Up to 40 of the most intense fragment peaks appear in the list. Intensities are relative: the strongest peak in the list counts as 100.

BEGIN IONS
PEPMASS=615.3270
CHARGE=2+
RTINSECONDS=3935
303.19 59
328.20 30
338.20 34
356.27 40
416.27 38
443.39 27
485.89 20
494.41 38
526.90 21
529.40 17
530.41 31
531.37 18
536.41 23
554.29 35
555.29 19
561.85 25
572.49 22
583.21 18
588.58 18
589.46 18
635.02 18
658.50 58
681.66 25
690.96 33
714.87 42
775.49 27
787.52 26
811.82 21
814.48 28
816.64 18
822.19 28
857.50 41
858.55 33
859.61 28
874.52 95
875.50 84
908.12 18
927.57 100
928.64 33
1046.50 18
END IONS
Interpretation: [Formyl]-LTISEQNIQR, 90%
Modifications: formylation on the N-terminus
Chemical formula: C51H88N16O19
Calculated mass: 1228.6412 Da
Organism: Homo sapiens
Order not fixed by the main ion series: L1-T2, Q9-R10
Peak identities:
303.19,y_2
328.20,a_3
338.20,b_3-H2O
356.27,b_3
416.27,y_3
443.39,b_4
494.41,y_8^2
530.41,y_4
572.49,b_5
658.50,y_5
787.52,y_6
814.48,b_7
874.52,y_7
927.57,b_8
928.64,b_8 isotope

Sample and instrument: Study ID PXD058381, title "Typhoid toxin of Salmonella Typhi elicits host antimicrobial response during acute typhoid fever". Derived from Homo sapiens. Plasma proteomics of human participants challenged with wild-type toxigenic or toxin-negative Salmonella Typhi, compared with uninfected baseline samples. The study asks which host proteins are released in response to typhoid toxin during bacteraemia. Conditions of this sample: material: blood plasma, immunodepleted of 14 abundant proteins. Proteins were subjected to digestion with trypsin. Fragment spectra were generated by CID and measured on LTQ Orbitrap Elite. Expect fragment mass errors of up to 0.5 m/z.